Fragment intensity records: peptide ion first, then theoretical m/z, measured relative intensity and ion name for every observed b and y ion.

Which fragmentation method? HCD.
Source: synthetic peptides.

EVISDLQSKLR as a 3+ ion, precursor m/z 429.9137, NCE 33
175.119 17 y1+
229.118 12 b2+
288.203 11 y2+
316.198 8 y5++
372.740 40 y6++
429.234 1 b4+
430.253 26 y7++
473.769 100 y8++
503.330 73 y4+
530.311 15 y9++
631.389 61 y5+
744.473 24 y6+
859.500 16 y7+
946.532 22 y8+

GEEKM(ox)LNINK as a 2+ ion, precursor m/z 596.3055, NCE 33
147.113 48 y1+
187.071 62 b2+
261.156 100 y2+
316.114 13 b3+
374.240 23 y3+
409.689 7 b7++
438.752 18 y7++
444.209 14 b4+
488.283 27 y4+
503.273 21 y8++
567.795 3 y9++
591.244 19 b5+
601.367 32 y5+
704.328 24 b6+
748.402 39 y6+
818.371 39 b7+
876.497 18 y7+
931.455 19 b8+
1005.540 12 y8+
1045.498 6 b9+

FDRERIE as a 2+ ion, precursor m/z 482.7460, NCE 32
148.060 17 y1+
261.145 8 y2+
263.103 7 b2+
351.698 100 y5++
352.677 57 b5++
409.212 20 y6++
417.246 10 y3+
419.204 7 b3+
546.288 19 y4+
548.246 7 b4+

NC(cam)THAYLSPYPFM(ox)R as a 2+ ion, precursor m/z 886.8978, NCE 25
275.081 22 b2+
513.187 34 b4+
566.276 52 y4+
584.225 100 b5+
699.337 25 y11++
747.288 51 b6+
749.861 42 y12++
826.392 71 y6+
829.876 25 y13++
860.372 76 b7+
913.424 86 y7+
947.404 44 b8+
1026.508 41 y8+
1189.571 59 y9+
1207.520 23 b10+
1260.608 46 y10+
1397.667 28 y11+

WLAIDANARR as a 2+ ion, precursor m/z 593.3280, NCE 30
175.119 60 y1+
294.172 100 y5++
300.171 57 b2+
371.208 43 b3+
408.228 15 y7++
443.746 41 y8++
484.292 4 b4+
500.288 39 y9++
516.300 4 y4+
587.337 75 y5+
599.319 22 b5+
702.364 23 y6+
815.448 15 y7+
886.485 47 y8+
1011.537 32 b9+

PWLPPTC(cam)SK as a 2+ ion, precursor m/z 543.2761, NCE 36
147.113 2 y1+
234.145 2 y2+
284.139 69 b2+
345.168 5 y6++
394.175 6 y3+
397.223 6 b3+
495.223 3 y4+
592.276 20 y5+
689.329 100 y6+
802.413 14 y7+
988.492 2 y8+

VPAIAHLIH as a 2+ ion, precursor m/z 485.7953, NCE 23
156.077 25 y1+
197.128 7 b2+
268.166 5 b3+
269.161 3 y2+
381.250 4 b4+
382.245 2 y3+
387.735 7 y7++
436.261 100 y8++
452.287 2 b5+
519.304 6 y4+
590.341 13 y5+
702.430 4 b7+
703.425 8 y6+
774.462 18 y7+
815.514 15 b8+
871.515 5 y8+

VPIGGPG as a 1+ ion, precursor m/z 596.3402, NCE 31
173.092 60 y2+
197.128 66 b2+
230.114 21 y3+
287.135 38 y4+
310.213 28 b3+
367.234 31 b4+
424.255 39 b5+
497.272 100 y6+

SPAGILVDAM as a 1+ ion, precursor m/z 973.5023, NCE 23
313.151 5 b4+
426.235 40 b5+
539.319 66 b6+
548.275 13 y5+
638.387 100 b7+
661.359 4 y6+
718.380 8 y7+
753.414 65 b8+
789.417 5 y8+
824.451 83 b9+

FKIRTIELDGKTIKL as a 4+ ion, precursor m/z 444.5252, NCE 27
132.102 11 y1+
187.144 2 y3++
237.668 1 y4++
260.197 9 y2+
273.182 1 b4++
276.171 6 b2+
301.715 1 y5++
330.226 44 y6++
373.281 3 y3+
380.247 3 b6++
387.740 1 y7++
444.282 3 y8++
444.769 100 b7++
462.949 3 y12+++
474.329 13 y4+
500.643 39 y13+++
501.311 13 b8++
543.342 18 y14+++
548.666 7 b14+++
558.824 28 b9++
587.335 2 b10++
651.382 2 b11++
659.445 2 y6+
693.919 5 y12++
701.906 2 b12++
758.448 2 b13++
759.488 2 b6+
774.472 2 y7+
888.530 3 b7+